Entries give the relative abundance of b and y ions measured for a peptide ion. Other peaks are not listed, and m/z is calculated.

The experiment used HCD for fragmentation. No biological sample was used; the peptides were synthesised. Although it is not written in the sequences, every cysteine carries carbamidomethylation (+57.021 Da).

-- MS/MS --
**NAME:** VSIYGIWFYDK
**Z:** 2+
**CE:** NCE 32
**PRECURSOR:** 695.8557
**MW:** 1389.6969
147.113 / 0.11 (y1)
187.108 / 0.40 (b2)
262.140 / 0.23 (y2)
300.192 / 0.09 (b3)
425.203 / 0.50 (y3)
436.221 / 0.03 (y6(2+))
463.255 / 0.01 (b4)
546.263 / 0.03 (y8(2+))
572.271 / 0.56 (y4)
758.351 / 0.66 (y5)
819.440 / 0.01 (b7)
871.435 / 0.16 (y6)
928.456 / 0.99 (y7)
1091.520 / 1.00 (y8)
1204.604 / 0.20 (y9)
1291.636 / 0.21 (y10)

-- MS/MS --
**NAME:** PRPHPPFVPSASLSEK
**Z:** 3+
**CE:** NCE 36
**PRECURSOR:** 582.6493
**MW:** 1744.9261
147.113 / 0.09 (y1)
244.640 / 0.06 (b4(2+))
254.161 / 0.16 (b2)
276.155 / 0.04 (y2)
282.155 / 0.01 (y5(2+))
293.166 / 0.28 (b5(2+))
341.693 / 0.16 (b6(2+))
363.187 / 0.14 (y3)
409.716 / 0.17 (y8(2+))
415.227 / 0.37 (b7(2+))
464.761 / 0.11 (b8(2+))
476.271 / 0.05 (y4)
488.273 / 1.00 (b4)
556.804 / 0.01 (b10(2+))
563.304 / 0.08 (y5)
585.326 / 0.05 (b5)
629.838 / 0.13 (y12(2+))
634.341 / 0.11 (y6)
635.838 / 0.01 (b12(2+))
721.373 / 0.21 (y7)
735.896 / 0.01 (b14(2+))
800.418 / 0.07 (b15(2+))
818.425 / 0.70 (y8)
829.447 / 0.11 (b7)
917.494 / 0.07 (y9)
928.515 / 0.13 (b8)
1064.562 / 0.02 (y10)
1161.615 / 0.05 (y11)

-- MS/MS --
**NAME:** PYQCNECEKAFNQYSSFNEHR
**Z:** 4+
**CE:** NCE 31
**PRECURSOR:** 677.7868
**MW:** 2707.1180
156.593 / 0.02 (y2(2+))
175.119 / 0.24 (y1)
261.123 / 0.25 (b2)
312.178 / 0.29 (y2)
351.670 / 0.14 (y5(2+))
389.182 / 0.22 (b3)
395.186 / 0.15 (y6(2+))
438.702 / 0.17 (y7(2+))
441.220 / 0.14 (y3)
520.233 / 0.07 (y8(2+))
549.213 / 0.10 (b4)
555.263 / 0.41 (y4)
640.755 / 0.20 (b10(2+))
663.255 / 0.10 (b5)
702.332 / 0.35 (y5)
714.290 / 0.18 (b11(2+))
750.337 / 0.07 (y12(2+))
771.311 / 0.18 (b12(2+))
789.364 / 0.62 (y6)
792.298 / 0.10 (b6)
814.384 / 0.03 (y13(2+))
835.340 / 0.19 (b13(2+))
876.396 / 1.00 (y7)
952.329 / 0.03 (b7)
1039.459 / 0.20 (y8)
1081.371 / 0.06 (b8)
1160.479 / 0.05 (y18(2+))
1167.518 / 0.04 (y9)
1427.572 / 0.03 (b11)

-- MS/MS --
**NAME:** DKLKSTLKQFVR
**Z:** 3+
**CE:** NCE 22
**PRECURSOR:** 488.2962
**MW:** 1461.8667
175.119 / 0.09 (y1)
244.129 / 0.15 (b2)
275.161 / 0.08 (y4(2+))
339.208 / 0.11 (y5(2+))
421.256 / 0.13 (y3)
457.787 / 0.26 (b8(2+))
489.790 / 0.13 (y8(2+))
521.816 / 0.13 (b9(2+))
549.314 / 0.29 (y4)
553.838 / 0.27 (y9(2+))
610.380 / 1.00 (y10(2+))
644.885 / 0.06 (b11(2+))
673.388 / 0.05 (b6)
786.472 / 0.13 (b7)

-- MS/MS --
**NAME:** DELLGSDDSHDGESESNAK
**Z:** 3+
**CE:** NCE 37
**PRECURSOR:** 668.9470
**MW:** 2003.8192
147.113 / 0.12 (y1)
218.150 / 0.12 (y2)
245.077 / 1.00 (b2)
332.193 / 0.06 (y3)
358.161 / 0.21 (b3)
419.225 / 0.11 (y4)
471.245 / 0.01 (b4)
537.228 / 0.10 (y10(2+))
548.267 / 0.03 (y5)
580.744 / 0.05 (y11(2+))
635.299 / 0.07 (y6)
638.258 / 0.04 (y12(2+))
695.771 / 0.02 (y13(2+))
739.287 / 0.04 (y14(2+))
764.342 / 0.02 (y7)
767.798 / 0.20 (y15(2+))
821.364 / 0.13 (y8)
824.340 / 0.08 (y16(2+))
880.882 / 0.01 (y17(2+))
936.391 / 0.14 (y9)
1073.449 / 0.05 (y10)
1160.481 / 0.03 (y11)
1275.508 / 0.01 (y12)
1534.589 / 0.01 (y15)

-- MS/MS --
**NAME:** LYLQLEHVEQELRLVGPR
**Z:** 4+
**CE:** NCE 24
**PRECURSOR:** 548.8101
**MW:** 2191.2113
271.176 / 0.01 (y5(2+))
277.155 / 0.14 (b2)
390.239 / 0.01 (b3)
405.769 / 0.03 (y7(2+))
478.272 / 0.02 (y12(3+))
518.297 / 0.01 (b4)
521.286 / 0.02 (y13(3+))
534.320 / 0.01 (y9(2+))
558.981 / 0.06 (y14(3+))
598.841 / 0.02 (y10(2+))
601.667 / 0.14 (y15(3+))
639.362 / 1.00 (y16(3+))
648.375 / 0.02 (y11(2+))
693.716 / 0.32 (y17(3+))
716.905 / 0.02 (y12(2+))
781.426 / 0.02 (y13(2+))
837.968 / 0.03 (y14(2+))
901.997 / 0.01 (y15(2+))

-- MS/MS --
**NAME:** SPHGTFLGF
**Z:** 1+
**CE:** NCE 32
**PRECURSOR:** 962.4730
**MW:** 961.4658
322.151 / 0.49 (b3)
379.172 / 0.25 (b4)
480.220 / 0.19 (b5)
627.289 / 0.27 (b6)
740.373 / 0.30 (b7)
778.388 / 1.00 (y7)

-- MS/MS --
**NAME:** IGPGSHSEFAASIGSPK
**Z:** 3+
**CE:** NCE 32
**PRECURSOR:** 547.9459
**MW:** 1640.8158
147.113 / 0.48 (y1)
171.113 / 0.54 (b2)
244.166 / 1.00 (y2)
331.198 / 0.12 (y3)
388.219 / 0.34 (y4)
439.243 / 0.07 (y9(2+))
492.233 / 0.07 (b10(2+))
501.303 / 0.12 (y5)
588.335 / 0.37 (y6)
615.809 / 0.14 (y12(2+))
659.372 / 0.39 (y7)
687.836 / 0.08 (y14(2+))
730.409 / 0.21 (y8)
736.362 / 0.33 (y15(2+))
764.873 / 0.69 (y16(2+))
877.478 / 0.15 (y9)
912.421 / 0.09 (b9)
1093.552 / 0.11 (y11)

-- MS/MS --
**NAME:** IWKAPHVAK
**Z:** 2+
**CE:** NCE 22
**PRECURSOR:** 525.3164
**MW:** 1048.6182
147.113 / 0.08 (y1)
218.150 / 0.10 (y2)
300.171 / 0.68 (b2)
317.218 / 0.04 (y3)
375.735 / 0.20 (y7(2+))
428.266 / 0.08 (b3)
452.264 / 0.06 (b8(2+))
454.277 / 0.03 (y4)
468.774 / 0.55 (y8(2+))
499.303 / 0.16 (b4)
551.330 / 0.29 (y5)
622.367 / 0.50 (y6)
733.414 / 0.03 (b6)
750.462 / 1.00 (y7)
832.483 / 0.07 (b7)
903.520 / 0.05 (b8)
936.541 / 0.05 (y8)

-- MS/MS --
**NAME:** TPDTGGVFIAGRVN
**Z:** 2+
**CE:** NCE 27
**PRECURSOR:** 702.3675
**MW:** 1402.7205
133.061 / 0.06 (y1)
199.108 / 0.29 (b2)
232.129 / 0.06 (y2)
314.135 / 0.58 (b3)
388.230 / 0.05 (y3)
388.724 / 0.01 (y7(2+))
415.182 / 0.43 (b4)
438.259 / 0.01 (y8(2+))
445.252 / 0.48 (y4)
472.204 / 0.14 (b5)
516.289 / 0.86 (y5)
529.225 / 0.13 (b6)
545.804 / 0.02 (y11(2+))
586.807 / 0.23 (b12(2+))
603.317 / 0.03 (y12(2+))
628.294 / 0.45 (b7)
629.373 / 0.47 (y6)
636.341 / 0.45 (b13(2+))
651.844 / 0.93 (y13(2+))
775.362 / 0.14 (b8)
776.441 / 1.00 (y7)
875.510 / 0.14 (y8)
888.446 / 0.13 (b9)
932.531 / 0.24 (y9)
959.483 / 0.06 (b10)
989.553 / 0.45 (y10)
1016.505 / 0.01 (b11)
1090.600 / 0.23 (y11)
1172.606 / 0.02 (b12)
1205.627 / 0.24 (y12)
1271.674 / 0.01 (b13)
1302.680 / 0.01 (y13)